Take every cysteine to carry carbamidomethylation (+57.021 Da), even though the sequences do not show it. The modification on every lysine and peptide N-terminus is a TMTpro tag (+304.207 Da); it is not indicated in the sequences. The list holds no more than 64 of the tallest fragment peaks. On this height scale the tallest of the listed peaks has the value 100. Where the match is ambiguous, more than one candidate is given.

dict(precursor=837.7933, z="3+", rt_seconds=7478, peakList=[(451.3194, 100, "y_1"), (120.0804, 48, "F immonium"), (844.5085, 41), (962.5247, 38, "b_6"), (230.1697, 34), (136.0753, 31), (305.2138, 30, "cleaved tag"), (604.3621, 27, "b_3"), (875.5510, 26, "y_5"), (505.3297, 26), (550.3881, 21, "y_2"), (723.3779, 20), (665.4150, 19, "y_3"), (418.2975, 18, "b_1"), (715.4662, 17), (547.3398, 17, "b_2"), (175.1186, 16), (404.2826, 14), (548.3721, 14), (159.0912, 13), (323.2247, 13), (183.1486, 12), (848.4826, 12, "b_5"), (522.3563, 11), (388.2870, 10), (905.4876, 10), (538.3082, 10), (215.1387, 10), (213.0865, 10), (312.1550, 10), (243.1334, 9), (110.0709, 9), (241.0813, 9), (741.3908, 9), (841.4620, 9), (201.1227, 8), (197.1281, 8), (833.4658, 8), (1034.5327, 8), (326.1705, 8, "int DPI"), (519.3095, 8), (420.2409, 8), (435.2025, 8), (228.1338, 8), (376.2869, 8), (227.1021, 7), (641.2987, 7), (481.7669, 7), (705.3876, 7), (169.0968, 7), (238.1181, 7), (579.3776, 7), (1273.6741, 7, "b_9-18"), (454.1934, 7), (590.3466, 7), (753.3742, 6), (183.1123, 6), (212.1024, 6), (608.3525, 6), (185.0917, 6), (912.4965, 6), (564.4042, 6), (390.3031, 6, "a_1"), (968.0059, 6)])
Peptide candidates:
#1 LEGPFNIESVMDPIDVK 0.99
Modifications: only the fixed ones
Elemental formula: C101[13C]14H185N21[15N]4O34S
Calculated monoisotopic mass: 2510.3588 Da
Share of listed intensity explained: 41%
Precursor neutral mass: 2510.358 Da

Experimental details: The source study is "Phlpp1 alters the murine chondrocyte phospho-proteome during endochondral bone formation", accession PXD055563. The sample analysed here came from Mus musculus. Recorded for this sample: material: chondrocytes; extract: total protein (unenriched); fraction: 04. Proteins were subjected to digestion with trypsin. Instrument | Orbitrap Fusion Lumos.